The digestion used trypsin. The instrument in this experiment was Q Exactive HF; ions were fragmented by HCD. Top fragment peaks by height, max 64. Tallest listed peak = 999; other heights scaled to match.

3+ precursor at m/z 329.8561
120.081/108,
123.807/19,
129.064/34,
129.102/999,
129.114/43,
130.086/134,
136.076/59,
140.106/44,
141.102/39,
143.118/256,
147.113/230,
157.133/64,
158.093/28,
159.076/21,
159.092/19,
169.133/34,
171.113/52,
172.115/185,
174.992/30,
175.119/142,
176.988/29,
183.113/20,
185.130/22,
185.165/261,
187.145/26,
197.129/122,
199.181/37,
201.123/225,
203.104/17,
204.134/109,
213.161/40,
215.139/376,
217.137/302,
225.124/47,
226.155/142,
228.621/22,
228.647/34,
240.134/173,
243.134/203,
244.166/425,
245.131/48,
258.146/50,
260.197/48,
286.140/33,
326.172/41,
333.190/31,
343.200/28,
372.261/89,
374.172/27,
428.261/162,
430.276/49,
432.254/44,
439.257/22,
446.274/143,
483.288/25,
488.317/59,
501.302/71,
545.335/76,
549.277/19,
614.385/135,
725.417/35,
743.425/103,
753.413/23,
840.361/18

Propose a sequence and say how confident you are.
- MIEIEKPK, 0.99

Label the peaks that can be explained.
129.102 = y1-H2O; 244.166 = y2; 217.137 = a2; 147.113 = y1; 226.155 = y2-H2O; 614.385 = y5; 130.086 = y1-NH3; 743.425 = y6; 372.261 = y3; 501.302 = y4; 245.131 = b2; 725.417 = y6-H2O; 374.172 = b3; 483.288 = y4-H2O

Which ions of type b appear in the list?
b2 and b3.

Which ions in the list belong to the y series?
y1, y2, y3, y4, y5 and y6.

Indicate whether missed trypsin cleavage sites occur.
None present.

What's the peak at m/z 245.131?
mz=245.131; ion=b2; description=the first 2 residues (MI), charge 1+